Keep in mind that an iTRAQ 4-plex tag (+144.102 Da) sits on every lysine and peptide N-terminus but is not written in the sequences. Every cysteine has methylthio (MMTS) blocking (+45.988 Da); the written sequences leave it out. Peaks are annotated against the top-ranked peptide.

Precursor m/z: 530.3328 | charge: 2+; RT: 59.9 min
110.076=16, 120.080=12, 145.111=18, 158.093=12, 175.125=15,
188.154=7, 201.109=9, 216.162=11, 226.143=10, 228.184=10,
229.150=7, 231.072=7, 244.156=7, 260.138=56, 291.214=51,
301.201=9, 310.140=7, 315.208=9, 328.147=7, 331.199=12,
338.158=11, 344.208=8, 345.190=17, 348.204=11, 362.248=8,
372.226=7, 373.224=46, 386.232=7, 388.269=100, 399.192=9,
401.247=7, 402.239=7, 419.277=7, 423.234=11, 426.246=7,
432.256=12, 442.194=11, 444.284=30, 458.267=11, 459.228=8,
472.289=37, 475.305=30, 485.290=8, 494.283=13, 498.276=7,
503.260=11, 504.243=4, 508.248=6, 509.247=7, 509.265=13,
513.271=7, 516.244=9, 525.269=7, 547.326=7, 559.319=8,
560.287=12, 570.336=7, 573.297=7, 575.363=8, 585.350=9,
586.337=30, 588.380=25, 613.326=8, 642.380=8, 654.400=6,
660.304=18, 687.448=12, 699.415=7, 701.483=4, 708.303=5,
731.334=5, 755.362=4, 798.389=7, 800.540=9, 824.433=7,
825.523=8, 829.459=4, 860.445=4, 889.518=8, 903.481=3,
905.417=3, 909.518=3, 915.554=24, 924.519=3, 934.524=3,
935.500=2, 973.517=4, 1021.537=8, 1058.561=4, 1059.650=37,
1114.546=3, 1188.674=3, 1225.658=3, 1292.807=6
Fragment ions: 291.21 y1 +K | 388.27 y2 +P | 475.31 y3 +S | 588.38 y4 +L | 687.45 y5 +V | 800.54 y6 +L | 260.14 b1 +D | 373.22 b2 +L | 472.29 b3 +V | 458.27 y3-NH3 | 654.40 b5-H2O | 145.11 tag ion
Candidates, best first:
#1 DLVLSPK - confident, 99%
Formula: C43[13C]6H86N10[15N]2O13 | Precursor error: -6.5 ppm | Share of listed intensity explained: 35% | Protein match: Carboxysome shell carbonic anhydrase (csoS3, Q9X5Z3) | Species: Acidithiobacillus ferrooxidans | Precursor neutral mass: 1058.651 Da | Order not shown by the fragments: none

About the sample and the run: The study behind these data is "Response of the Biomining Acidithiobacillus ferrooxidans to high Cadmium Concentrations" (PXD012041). Sample: Acidithiobacillus ferrooxidans ATCC 53993. The sample: strain: ATCC 53993; material: cells; itraq mix: control (114), adapted to 100 mM CdSO4 (115), 60 min shock in 75 mM CdSO4 (116). Digest: trypsin. Data acquired on TripleTOF 5600.